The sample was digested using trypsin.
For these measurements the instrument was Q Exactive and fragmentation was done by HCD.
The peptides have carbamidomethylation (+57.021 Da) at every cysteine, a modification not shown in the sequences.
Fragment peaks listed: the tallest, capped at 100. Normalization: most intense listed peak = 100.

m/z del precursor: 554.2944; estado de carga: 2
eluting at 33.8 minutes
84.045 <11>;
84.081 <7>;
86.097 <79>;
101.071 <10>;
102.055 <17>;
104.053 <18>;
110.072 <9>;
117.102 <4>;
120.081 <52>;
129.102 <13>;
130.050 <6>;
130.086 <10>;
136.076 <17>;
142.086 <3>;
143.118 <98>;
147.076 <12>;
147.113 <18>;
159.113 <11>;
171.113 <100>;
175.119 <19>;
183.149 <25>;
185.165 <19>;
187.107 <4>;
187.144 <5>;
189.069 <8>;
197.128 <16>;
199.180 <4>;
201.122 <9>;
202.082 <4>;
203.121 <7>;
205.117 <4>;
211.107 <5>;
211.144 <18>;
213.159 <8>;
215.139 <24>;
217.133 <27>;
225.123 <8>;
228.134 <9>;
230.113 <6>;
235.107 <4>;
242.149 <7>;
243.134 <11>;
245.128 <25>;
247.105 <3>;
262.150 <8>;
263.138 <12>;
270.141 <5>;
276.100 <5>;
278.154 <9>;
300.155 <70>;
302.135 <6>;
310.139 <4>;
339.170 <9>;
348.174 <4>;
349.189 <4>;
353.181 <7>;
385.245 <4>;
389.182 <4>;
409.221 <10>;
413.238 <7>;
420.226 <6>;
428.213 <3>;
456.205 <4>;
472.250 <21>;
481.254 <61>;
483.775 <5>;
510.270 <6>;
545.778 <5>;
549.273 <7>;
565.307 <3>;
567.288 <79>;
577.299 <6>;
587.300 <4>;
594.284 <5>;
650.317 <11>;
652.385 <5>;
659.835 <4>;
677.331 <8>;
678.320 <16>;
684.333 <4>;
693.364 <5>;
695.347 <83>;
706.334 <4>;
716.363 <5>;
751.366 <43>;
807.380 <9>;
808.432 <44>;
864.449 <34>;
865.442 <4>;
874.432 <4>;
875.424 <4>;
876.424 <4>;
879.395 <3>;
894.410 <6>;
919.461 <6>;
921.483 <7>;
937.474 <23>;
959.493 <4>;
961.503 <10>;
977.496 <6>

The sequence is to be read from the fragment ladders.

The precursor appears at m/z 554.2944 with charge 2+; its neutral mass is 1106.574 Da.

Take water plus a proton (19.018) as the start and read the y series from the C-terminus:
y1 175.119: +156.101 = R
y2 262.150: +87.031 = S
y3 409.221: +147.071 = F
y4 510.270: +101.049 = T
y5 567.288: +57.018 = G
y6 695.347: +128.059 = Q
y7 808.432: +113.085 = L/I
y8 937.474: +129.042 = E
End of the y ladder to MH+: 170.11 = a gap (could be A + V, or G + L/I, in either order)

With a proton (1.007) as the starting point, the b ladder from the N-terminus reads:
b2 171.113: +170.106 = a gap (could be A + V, or G + L/I, in either order)
b3 300.155: +129.042 = E
b4 413.238: +113.083 = L/I

What the steps support is <170.106>ELQGTFSR; they leave the rest open. Leu and Ile weigh the same, so both are written L.

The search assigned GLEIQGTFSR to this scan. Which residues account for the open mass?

170.106: GL, 170.106 by calculation
Its calculated mass is 1106.572 Da, and the precursor gives 1106.574.

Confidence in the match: 99%
Ion assignments: 171.113 (b2+) | 143.118 (a2+) | 695.347 (y6+) | 86.097 (immonium L/I) | 567.288 (y5+) | 300.155 (b3+) | 120.081 (immonium F) | 808.432 (y7+) | 245.128 (y2-NH3+) | 215.139 (internal-LE-CO) | 937.474 (y8+) | 175.119 (y1+) | 102.055 (immonium E) | 678.320 (y6-NH3+) | 84.045 (immonium E-H2O) | 243.134 (internal-LE) | 101.071 (immonium Q) | 409.221 (y3+) | 339.170 (y6-H2O++) | 225.123 (internal-LE-H2O) | 262.150 (y2+) | 677.331 (y6-H2O+) | 242.149 (internal-IQ) | 549.273 (y5-H2O+) | 413.238 (b4+) | 919.461 (y8-H2O+) | 510.270 (y4+) | 545.778 (precursor-NH3++) | 235.107 (internal-FS) | 348.174 (y6++) | 385.245 (a4+) | 428.213 (internal-EIQG)